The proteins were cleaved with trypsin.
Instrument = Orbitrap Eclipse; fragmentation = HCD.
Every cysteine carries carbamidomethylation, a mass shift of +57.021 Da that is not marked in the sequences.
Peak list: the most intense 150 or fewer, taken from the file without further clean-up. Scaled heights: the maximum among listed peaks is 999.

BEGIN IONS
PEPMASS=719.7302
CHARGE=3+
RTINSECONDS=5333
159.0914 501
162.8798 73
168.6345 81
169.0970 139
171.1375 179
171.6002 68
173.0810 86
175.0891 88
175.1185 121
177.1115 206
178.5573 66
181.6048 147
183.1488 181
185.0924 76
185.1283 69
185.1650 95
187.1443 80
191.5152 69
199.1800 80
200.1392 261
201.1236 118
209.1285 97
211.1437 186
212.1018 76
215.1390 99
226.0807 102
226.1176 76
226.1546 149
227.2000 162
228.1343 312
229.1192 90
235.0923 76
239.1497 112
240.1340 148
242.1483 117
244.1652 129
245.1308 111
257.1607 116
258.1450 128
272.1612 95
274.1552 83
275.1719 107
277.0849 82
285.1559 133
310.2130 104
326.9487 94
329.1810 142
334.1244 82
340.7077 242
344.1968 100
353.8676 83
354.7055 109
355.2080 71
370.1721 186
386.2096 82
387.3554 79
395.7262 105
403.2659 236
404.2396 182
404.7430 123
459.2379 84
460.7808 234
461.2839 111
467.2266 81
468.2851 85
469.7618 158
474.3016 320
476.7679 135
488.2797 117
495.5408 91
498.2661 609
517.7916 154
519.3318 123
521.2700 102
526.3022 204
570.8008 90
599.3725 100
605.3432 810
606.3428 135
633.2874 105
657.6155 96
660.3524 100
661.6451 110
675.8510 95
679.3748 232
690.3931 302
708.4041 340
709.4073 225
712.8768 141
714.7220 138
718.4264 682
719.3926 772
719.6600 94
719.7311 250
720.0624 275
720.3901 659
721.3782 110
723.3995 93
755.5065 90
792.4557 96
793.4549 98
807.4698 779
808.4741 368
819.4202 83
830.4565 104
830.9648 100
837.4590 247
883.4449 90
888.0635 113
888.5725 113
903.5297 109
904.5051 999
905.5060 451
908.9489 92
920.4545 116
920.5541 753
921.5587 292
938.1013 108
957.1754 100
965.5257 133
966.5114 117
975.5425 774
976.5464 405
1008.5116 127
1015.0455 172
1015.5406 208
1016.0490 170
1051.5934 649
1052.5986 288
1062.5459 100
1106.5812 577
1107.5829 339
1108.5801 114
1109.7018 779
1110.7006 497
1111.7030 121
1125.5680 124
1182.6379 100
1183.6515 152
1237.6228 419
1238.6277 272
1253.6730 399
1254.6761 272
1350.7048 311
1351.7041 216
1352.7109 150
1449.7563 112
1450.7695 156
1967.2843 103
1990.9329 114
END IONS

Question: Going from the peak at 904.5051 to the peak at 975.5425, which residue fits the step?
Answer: The interval measures 71.0374 and matches alanine (A), residue mass 71.0371.

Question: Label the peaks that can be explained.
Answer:
| m/z | ion |
|---|---|
| 275.1719 | y2 |
| 403.2659 | y3 |
| 474.3016 | y4 |
| 605.3432 | y5 |
| 904.5051 | y7 |
| 975.5425 | y8 |
| 488.2797 | y8^2+ |
| 1106.5812 | y9 |
| 1237.6228 | y10 |
| 1350.7048 | y11 |
| 675.8510 | y11^2+ |
| 830.4565 | y14^2+ |
| 966.5114 | y17^2+ |
| 1015.0455 | y18^2+ |
| 226.1546 | b2 |
| 498.2661 | b5 |
| 708.4041 | b7 |
| 354.7055 | b7^2+ |
| 807.4698 | b8 |
| 404.2396 | b8^2+ |
| 920.5541 | b9 |
| 460.7808 | b9^2+ |
| 1051.5934 | b10 |
| 526.3022 | b10^2+ |
| 1182.6379 | b11 |
| 1253.6730 | b12 |
| 257.1607 | y2-18 |
| 258.1450 | y2-17 |
| 209.1285 | b2-17 |
| 690.3931 | b7-18 |
| 395.7262 | b8-17^2+ |
| 903.5297 | b9-17 |
| 517.7916 | b10-17^2+ |
| 719.7311 | precursor^3+ |
| 183.1488 | internal-PL-28 |
| 200.1392 | internal-AK |
| 211.1437 | internal-PL |
| 212.1018 | internal-NP |
| 245.1308 | internal-LM |
| 310.2130 | internal-PLV |
| 334.1244 | internal-MMA |
| 344.1968 | internal-VLM |
| 370.1721 | internal-PTGN |
| 459.2379 | internal-MAKQ |
| 467.2266 | internal-PTGNP |
| 159.0914 | Imm-W |
| 355.2080 | b7^2+ isotope |
| 404.7430 | b8^2+ isotope |
| 461.2839 | b9^2+ isotope |
| 606.3428 | y5 isotope |
| 709.4073 | b7 isotope |
| 720.0624 | precursor^3+ isotope |
| 808.4741 | b8 isotope |
| 830.9648 | y14^2+ isotope |
| 905.5060 | y7 isotope |
| 921.5587 | b9 isotope |
| 976.5464 | y8 isotope |
| 1015.5406 | y18^2+ isotope |
| 1016.0490 | y18^2+ 2nd isotope |
| 1052.5986 | b10 isotope |
| 1107.5829 | y9 isotope |
| 1108.5801 | y9 2nd isotope |
| 1238.6277 | y10 isotope |
| 1254.6761 | b12 isotope |
| 1351.7041 | y11 isotope |
| 1352.7109 | y11 2nd isotope |

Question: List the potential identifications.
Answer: KPTGNPLVLMMAWLMAKQK (confidence 0.99)

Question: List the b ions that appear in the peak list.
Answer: b2, b5, b7, b8, b9, b10, b11 and b12.

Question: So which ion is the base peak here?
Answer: m/z 904.5051 is due to y7, that is, the last 7 residues (WLMAKQK), charge 1+.